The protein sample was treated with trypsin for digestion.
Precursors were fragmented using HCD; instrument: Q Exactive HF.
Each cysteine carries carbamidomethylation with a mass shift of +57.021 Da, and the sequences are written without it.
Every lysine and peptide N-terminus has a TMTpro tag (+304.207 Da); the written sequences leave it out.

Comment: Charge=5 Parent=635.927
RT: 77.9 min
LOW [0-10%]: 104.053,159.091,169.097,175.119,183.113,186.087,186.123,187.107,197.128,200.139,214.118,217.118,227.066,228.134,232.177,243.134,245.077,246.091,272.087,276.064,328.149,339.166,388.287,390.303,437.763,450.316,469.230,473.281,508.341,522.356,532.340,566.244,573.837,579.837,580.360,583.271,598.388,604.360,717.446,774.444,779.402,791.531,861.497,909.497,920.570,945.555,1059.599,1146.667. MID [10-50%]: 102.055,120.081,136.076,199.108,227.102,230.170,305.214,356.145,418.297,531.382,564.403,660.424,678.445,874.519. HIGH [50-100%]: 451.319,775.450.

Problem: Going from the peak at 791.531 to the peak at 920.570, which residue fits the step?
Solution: The interval measures 129.039 and matches glutamate (E), residue mass 129.043.

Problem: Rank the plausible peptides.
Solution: LLEDVANVDCSYNMTPEELNIK
Est. probability: 0.99

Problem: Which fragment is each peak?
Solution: {"y1+": 451.319, "y2+": 564.403, "y3+": 678.445, "y4+": 791.531, "y5+": 920.570, "y7+": 1146.667, "y7++": 573.837, "b1+": 418.297, "b2+": 531.382, "b3+": 660.424, "b4+": 775.450, "b5+": 874.519, "b6+": 945.555, "b7+": 1059.599, "a1+": 390.303, "int AN": 186.087, "int NV-CO": 186.123, "int TP": 199.108, "int LN-CO": 200.139, "int NV": 214.118, "int ED-H2O": 227.066, "int PE": 227.102, "int LN": 228.134, "int LE": 243.134, "int ED": 245.077, "int NM": 246.091, "int DC": 276.064, "int TPE": 328.149, "int PEE": 356.145, "int PEEL": 469.230, "int PEELN": 583.271, "immonium E": 102.055, "immonium M": 104.053, "immonium Y": 136.076, "cleaved tag": 305.214}

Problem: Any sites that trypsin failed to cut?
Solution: No, none.

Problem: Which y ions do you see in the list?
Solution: y1, y2, y3, y4, y5 and y7.

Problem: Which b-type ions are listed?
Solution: b1, b2, b3, b4, b5, b6 and b7.